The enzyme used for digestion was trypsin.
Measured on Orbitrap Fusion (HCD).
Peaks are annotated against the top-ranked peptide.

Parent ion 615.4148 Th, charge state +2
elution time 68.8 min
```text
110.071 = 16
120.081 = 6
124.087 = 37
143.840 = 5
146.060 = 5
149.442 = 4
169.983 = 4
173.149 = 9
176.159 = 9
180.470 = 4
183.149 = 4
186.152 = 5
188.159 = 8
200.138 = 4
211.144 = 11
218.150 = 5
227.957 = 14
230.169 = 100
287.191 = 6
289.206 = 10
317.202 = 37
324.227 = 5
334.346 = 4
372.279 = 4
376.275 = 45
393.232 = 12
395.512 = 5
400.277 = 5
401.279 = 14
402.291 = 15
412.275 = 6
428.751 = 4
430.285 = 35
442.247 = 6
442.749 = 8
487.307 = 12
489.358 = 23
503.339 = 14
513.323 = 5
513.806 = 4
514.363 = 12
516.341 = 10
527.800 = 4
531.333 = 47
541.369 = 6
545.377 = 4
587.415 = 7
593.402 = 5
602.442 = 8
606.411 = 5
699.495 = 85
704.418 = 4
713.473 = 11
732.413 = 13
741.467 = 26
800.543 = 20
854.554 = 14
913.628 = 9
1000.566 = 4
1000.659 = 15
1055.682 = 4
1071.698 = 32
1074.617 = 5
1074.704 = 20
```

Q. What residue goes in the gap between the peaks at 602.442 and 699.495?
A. Here the gap is 97.053, a match for proline (P) with its residue mass of 97.053.

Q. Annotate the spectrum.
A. {"183.149": "internal PL-CO", "211.144": "internal PL", "230.169": "tag ion", "289.206": "a1", "317.202": "b1", "324.227": "internal PLL", "376.275": "y1", "402.291": "a2", "412.275": "b2-H2O", "430.285": "b2", "489.358": "y2", "503.339": "a3", "513.323": "b3-H2O", "531.333": "b3", "602.442": "y3", "606.411": "precursor-H2O²⁺", "699.495": "y4", "713.473": "a5", "741.467": "b5", "800.543": "y5", "854.554": "b6", "913.628": "y6"}

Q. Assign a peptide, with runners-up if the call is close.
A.
1) [TMT6plex]-SLTPLLK[TMT6plex]	high, 99%